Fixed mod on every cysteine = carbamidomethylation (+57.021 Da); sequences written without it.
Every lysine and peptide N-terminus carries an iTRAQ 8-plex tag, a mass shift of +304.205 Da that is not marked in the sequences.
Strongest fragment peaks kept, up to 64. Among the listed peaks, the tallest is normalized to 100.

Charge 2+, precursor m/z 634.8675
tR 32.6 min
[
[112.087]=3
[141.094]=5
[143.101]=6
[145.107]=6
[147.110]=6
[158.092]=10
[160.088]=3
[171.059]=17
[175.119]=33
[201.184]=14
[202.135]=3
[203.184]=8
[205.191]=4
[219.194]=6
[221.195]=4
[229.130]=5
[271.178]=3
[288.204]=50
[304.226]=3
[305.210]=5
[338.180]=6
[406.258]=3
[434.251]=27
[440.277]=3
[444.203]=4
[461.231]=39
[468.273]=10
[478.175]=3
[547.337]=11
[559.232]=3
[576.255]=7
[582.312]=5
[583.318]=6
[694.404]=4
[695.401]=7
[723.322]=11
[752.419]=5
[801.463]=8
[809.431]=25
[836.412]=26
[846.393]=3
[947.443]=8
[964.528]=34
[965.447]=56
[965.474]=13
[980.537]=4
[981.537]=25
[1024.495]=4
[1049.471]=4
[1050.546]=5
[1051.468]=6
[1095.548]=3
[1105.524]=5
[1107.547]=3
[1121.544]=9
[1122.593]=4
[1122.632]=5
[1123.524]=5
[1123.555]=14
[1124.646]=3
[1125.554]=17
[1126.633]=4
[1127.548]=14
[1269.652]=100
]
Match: YNLQSALR
Match probability: 80%
Could also be: YNLGLDLR as its M+1 isotope [10%]
More than one sequence is compatible with the scan.
Observed mass: 1267.720 Da
Fragment annotation, assuming the first:
  175.119 y1
  288.204 y2
  801.463 y7
  468.273 b1
  582.312 b2
  695.401 b3
  981.537 b6
  158.092 y1-17
  271.178 y2-17
  440.277 a1
  112.087 R-17 immonium

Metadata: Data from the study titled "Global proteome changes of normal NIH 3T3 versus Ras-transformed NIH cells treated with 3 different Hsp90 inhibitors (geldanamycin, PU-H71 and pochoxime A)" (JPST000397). Derived from Mus musculus. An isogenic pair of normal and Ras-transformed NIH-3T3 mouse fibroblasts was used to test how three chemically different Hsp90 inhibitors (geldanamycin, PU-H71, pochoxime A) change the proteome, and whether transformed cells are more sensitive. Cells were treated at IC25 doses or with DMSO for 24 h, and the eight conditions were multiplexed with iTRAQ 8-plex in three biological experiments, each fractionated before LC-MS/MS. The protease used was trypsin. The data come from TripleTOF 5600.